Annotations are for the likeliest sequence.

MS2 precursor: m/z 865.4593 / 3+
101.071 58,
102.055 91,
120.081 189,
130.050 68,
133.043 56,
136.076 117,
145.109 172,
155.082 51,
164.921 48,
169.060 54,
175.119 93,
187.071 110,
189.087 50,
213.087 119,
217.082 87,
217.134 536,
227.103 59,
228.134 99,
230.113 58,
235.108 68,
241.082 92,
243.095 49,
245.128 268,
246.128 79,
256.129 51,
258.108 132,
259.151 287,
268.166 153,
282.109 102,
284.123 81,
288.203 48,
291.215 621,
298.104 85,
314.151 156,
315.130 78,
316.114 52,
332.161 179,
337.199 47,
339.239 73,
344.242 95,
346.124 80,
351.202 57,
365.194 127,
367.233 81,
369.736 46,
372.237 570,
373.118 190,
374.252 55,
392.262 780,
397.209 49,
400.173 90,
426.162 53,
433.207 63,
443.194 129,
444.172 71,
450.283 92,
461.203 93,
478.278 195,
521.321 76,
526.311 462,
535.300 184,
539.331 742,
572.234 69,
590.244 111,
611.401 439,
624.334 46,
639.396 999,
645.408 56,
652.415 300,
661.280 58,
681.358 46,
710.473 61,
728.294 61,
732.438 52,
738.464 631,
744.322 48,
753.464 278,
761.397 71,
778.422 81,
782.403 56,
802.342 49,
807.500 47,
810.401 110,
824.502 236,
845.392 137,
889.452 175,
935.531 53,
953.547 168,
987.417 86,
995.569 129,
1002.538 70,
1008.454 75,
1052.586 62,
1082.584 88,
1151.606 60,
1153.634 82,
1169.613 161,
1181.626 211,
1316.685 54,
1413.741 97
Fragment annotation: 291.215 y1+ +K[iTRAQ4plex], 392.262 y2+ +T, 539.331 y3+ +F, 652.415 y4+ +L, 753.464 y5+ +T, 824.502 y6+ +A, 953.547 y7+ +E, 1082.584 y8+ +E, 1169.613 y9+ +S, 1316.685 y10+ +F, 1413.741 y11+ +P, 259.151 b1+ +[iTRAQ4plex]-N, 372.237 b2+ +L, 526.311 b4+ +PG, 639.396 b5+ +L, 738.464 b6+ +V, 995.569 b8+ +QE, 1052.586 b9+ +G, 1181.626 b10+ +E, 374.252 y2-H2O+, 521.321 y3-H2O+, 935.531 y7-H2O+, 1151.606 y9-H2O+, 344.242 a2+, 611.401 a5+, 710.473 a6+, 1153.634 a10+, 155.082 int(PG), 169.060 int(EG-H2O), 187.071 int(EG), 189.087 int(SE-CO), 217.082 int(SE), 217.134 int(PF-CO), 227.103 int(EP), 228.134 int(VQ), 230.113 int(QE-CO), 235.108 int(FS), 245.128 int(PF), 258.108 int(QE), 268.166 int(LPG), 284.123 int(GEP), 298.104 int(EGE-H2O), 314.151 int(PFS-H2O), 315.130 int(QEG), 316.114 int(EGE), 332.161 int(PFS), 346.124 int(SEE), 367.233 int(PGLV), 444.172 int(QEGE), 461.203 int(EPFS), 590.244 int(PFSEE), 624.334 int(PGLVQE), 661.280 int(PFSEEA), 101.071 immonium Q, 102.055 immonium E, 120.081 immonium F, 145.109 cleaved tag
Peptide: [iTRAQ4plex]-NLPGLVQEGEPFSEEATLFTK[iTRAQ4plex] [0.99]
Mods: an iTRAQ 4-plex tag on the N-terminus and an iTRAQ 4-plex tag on K21
Calculated mass: 2593.3519 Da
Precursor mass error: +1.6 ppm
Backbone bonds with an ion: 18 of 20
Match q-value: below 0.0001
From protein: Staphylococcal nuclease domain-containing protein 1 (Snd1, Q78PY7)
Residues: 566-586
Taxon: Mus musculus

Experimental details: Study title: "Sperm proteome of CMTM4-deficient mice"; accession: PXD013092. Source species: Mus musculus. Recorded for this sample: material: sperm; itraq mix: Cmtm4 knockout and wild type. The proteins had been digested by trypsin. Measurements were performed with Q Exactive as the instrument.